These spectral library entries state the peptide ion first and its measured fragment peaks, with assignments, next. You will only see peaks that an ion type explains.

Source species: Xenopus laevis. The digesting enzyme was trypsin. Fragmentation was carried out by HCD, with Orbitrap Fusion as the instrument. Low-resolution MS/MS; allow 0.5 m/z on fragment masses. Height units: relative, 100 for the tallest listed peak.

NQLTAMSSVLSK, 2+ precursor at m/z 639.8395
129.19 | 43% <y1-H2O>; 226.11 | 43% <b2-NH3>; 234.09 | 21% <y2>;
243.09 | 100% <b2>; 339.22 | 16% <b3-NH3>; 347.17 | 26% <y3>;
356.09 | 28% <b3>; 510.14 | 13% <b5-H2O>; 533.34 | 14% <y5>;
620.40 | 19% <y6>; 729.23 | 10% <b7-NH3>; 751.36 | 50% <y7>;
752.36 | 22% <y7 isotope>; 822.46 | 38% <y8>; 823.41 | 19% <y8 isotope>;
905.50 | 8% <y9-H2O>; 923.43 | 69% <y9>; 924.50 | 44% <y9 isotope>;
1036.51 | 50% <y10>
Chance of being right: 99%